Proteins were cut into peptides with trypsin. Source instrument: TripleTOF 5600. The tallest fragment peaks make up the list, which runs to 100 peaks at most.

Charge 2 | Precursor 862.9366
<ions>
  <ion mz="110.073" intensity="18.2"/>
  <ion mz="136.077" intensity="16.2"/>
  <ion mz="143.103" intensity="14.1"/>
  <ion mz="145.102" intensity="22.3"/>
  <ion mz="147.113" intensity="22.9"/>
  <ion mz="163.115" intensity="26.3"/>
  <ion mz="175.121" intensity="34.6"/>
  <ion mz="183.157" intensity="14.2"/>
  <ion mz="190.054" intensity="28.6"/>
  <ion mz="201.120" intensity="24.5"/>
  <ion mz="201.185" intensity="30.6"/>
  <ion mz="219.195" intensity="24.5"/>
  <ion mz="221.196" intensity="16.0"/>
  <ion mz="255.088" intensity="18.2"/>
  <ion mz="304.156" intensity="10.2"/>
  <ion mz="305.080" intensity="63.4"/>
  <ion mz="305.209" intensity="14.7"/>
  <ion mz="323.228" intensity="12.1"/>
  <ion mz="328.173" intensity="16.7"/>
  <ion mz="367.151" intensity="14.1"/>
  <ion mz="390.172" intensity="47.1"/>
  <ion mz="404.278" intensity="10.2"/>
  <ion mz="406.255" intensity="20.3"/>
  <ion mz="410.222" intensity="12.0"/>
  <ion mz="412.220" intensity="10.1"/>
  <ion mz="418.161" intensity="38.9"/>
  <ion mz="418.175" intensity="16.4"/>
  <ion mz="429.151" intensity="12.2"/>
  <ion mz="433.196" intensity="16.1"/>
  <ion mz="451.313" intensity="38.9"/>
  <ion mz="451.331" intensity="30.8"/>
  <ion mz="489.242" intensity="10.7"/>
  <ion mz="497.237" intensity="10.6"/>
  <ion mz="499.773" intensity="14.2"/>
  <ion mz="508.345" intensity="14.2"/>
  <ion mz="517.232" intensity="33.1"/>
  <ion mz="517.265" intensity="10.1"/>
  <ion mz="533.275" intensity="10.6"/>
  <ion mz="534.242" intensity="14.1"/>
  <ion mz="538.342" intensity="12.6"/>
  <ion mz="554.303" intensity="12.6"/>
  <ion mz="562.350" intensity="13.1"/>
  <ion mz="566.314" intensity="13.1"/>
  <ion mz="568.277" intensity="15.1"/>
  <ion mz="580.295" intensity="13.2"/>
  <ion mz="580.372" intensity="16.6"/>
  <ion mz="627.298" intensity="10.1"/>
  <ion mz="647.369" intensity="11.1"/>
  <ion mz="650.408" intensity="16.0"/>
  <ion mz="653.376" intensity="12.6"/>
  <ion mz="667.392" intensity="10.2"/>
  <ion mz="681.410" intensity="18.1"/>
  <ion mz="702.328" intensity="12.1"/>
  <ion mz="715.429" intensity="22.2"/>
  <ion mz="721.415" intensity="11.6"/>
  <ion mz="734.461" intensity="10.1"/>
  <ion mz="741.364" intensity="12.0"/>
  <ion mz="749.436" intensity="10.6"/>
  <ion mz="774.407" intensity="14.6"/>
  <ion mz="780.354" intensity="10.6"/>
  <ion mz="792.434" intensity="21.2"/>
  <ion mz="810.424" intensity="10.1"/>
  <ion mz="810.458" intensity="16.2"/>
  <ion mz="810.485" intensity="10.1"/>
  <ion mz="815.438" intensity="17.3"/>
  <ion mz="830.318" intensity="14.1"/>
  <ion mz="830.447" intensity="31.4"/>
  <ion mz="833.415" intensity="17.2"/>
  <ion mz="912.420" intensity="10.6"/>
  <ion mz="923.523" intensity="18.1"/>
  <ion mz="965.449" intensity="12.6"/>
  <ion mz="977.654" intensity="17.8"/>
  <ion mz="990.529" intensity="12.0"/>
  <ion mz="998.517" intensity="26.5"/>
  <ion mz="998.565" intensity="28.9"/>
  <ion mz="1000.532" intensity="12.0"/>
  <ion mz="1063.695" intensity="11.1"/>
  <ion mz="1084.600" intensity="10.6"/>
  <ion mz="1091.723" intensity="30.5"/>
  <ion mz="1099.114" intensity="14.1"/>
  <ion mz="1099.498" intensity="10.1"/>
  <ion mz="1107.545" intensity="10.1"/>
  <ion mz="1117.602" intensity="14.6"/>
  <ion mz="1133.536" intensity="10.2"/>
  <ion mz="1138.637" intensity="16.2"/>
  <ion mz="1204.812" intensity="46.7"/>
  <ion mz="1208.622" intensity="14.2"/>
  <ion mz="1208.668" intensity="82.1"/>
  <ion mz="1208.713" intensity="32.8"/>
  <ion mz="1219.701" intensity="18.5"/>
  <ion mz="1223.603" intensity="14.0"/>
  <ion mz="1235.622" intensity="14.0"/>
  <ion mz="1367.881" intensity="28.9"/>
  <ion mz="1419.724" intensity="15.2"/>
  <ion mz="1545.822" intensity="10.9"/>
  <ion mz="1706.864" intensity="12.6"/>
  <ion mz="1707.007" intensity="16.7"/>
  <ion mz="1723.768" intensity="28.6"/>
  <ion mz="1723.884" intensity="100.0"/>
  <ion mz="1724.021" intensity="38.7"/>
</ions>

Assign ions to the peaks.
451.313 y1 +K[iTRAQ8plex]; 715.429 y3 +TY; 830.447 y4 +D; 998.565 y6 +PA; 499.773 y6^2; 1208.668 y8 +PI; 190.054 b1 +[Acetyl]-M[Oxidation]; 305.080 b2 +D; 418.161 b3 +I; 517.232 b4 +V; 390.172 a3; 489.242 a4; 136.077 imm Y; 305.209 cleaved tag

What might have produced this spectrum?
1. [Acetyl]-M[Oxidation]DIVPIPADTYK[iTRAQ8plex] | 99%

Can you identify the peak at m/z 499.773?
m/z 499.773 is due to y6^2, that is, the last 6 residues (PADTYK), charge 2+.